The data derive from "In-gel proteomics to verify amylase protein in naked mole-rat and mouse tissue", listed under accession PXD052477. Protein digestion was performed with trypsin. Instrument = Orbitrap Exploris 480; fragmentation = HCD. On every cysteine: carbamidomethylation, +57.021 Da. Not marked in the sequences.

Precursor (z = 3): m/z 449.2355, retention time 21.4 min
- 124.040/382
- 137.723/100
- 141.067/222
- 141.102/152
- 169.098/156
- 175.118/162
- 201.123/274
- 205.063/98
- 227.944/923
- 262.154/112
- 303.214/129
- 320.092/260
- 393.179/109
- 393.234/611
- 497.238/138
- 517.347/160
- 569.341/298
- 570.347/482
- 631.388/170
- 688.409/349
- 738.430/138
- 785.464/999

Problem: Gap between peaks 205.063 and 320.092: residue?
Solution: Gap 115.029: aspartate (D), residue mass 115.027.

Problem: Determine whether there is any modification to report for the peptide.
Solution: Yes, the following: oxidation on M2.

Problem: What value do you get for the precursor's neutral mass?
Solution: Using (m/z − 1.00728) × 3, the mass is 1344.685 Da.

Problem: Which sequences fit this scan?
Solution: GM[+15.9949]DLQPGNTLKR (0.99)

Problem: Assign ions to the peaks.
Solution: 141.067 = b2-CH4SO, 175.118 = y1, 205.063 = b2, 303.214 = y2, 320.092 = b3, 393.234 = y7²⁺, 497.238 = b5-CH4SO, 517.347 = y4, 631.388 = y5, 688.409 = y6, 785.464 = y7

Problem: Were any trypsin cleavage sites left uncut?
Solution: 1: after K11.

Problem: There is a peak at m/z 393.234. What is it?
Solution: The ion at m/z 393.234 is y7²⁺, corresponding to the last 7 residues (PGNTLKR), charge 2+.

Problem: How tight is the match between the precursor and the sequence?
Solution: Against the calculated m/z of 449.2346, the error is +2.0 ppm.